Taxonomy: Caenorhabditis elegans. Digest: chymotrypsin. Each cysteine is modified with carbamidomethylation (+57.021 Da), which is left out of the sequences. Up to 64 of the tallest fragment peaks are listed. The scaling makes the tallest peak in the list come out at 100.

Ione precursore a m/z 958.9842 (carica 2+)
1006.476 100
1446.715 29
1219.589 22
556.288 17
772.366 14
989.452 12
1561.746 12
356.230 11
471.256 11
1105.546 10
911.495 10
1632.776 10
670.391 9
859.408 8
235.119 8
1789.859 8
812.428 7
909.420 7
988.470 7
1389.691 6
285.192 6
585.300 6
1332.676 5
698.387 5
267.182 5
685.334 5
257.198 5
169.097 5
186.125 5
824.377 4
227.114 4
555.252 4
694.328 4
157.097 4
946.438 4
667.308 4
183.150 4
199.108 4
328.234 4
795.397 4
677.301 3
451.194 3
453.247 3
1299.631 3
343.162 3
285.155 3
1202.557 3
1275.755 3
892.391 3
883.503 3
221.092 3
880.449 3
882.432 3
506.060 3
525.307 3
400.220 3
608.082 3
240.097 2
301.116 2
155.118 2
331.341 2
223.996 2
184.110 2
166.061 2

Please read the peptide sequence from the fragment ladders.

For the precursor at m/z 958.9842 in charge state 2+, the neutral mass is 1915.954 Da.

From a start of water plus a proton (19.018), the y ions read from the C-terminal end:
y ion 556.288: +537.270 = a gap of unknown composition
y ion 685.334: +129.046 = E
y ion 772.366: +87.032 = S
y ion 909.420: +137.054 = H
y ion 1006.476: +97.056 = P
y ion 1105.546: +99.070 = V
y ion 1219.589: +114.043 = N
y ion 1332.676: +113.087 = L/I
y ion 1389.691: +57.015 = G
y ion 1446.715: +57.024 = G
y ion 1561.746: +115.031 = D
y ion 1632.776: +71.030 = A
Last y -> MH+ (whole peptide): 284.19 = a gap that fits K + R (order open)

Take a proton (1.007) as the start and read the b series from the N-terminus:
b2 186.125: +185.118 = a gap that fits G + K (order open)
b3 285.192: +99.067 = V
b4 356.230: +71.038 = A
b5 471.256: +115.026 = D
b ion 585.300: +114.044 = a gap consistent with N, or G + G
b ion 698.387: +113.087 = L/I
b ion 812.428: +114.041 = N
b ion 911.495: +99.067 = V

The steps fix [185.118]VADGGLNVPHSE[537.270], where a mass stands for residues that they leave open. L is written for L/I.

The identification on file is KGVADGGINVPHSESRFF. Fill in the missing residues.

Gap 185.118 -> KG (185.116)
Gap 537.270 -> SRFF (537.270)
Its calculated mass is 1915.954 Da, and the precursor gives 1915.954.

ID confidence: 99%
Annotation: internal-GV at 157.097; b(2)-NH3 at 169.097; b(2) at 186.125; internal-PH at 235.119; a(3) at 257.198; b(3)-H2O at 267.182; internal-GIN at 285.155; b(3) at 285.192; internal-ADGG at 301.116; a(4) at 328.234; internal-GVAD at 343.162; b(4) at 356.230; internal-PHSE at 451.194; b(5)-H2O at 453.247; b(5) at 471.256; y(4) at 556.288; b(7) at 585.300; a(8) at 670.391; y(5) at 685.334; internal-PHSESR at 694.328; b(8) at 698.387; y(6) at 772.366; b(9)-NH3 at 795.397; b(9) at 812.428; a(10) at 883.503; y(7)-NH3 at 892.391; y(7) at 909.420; b(10) at 911.495; y(8)-H2O at 988.470; y(8)-NH3 at 989.452; y(8) at 1006.476; y(9) at 1105.546; y(10)-NH3 at 1202.557; y(10) at 1219.589; y(11) at 1332.676; y(12) at 1389.691; y(13) at 1446.715; y(14) at 1561.746; y(15) at 1632.776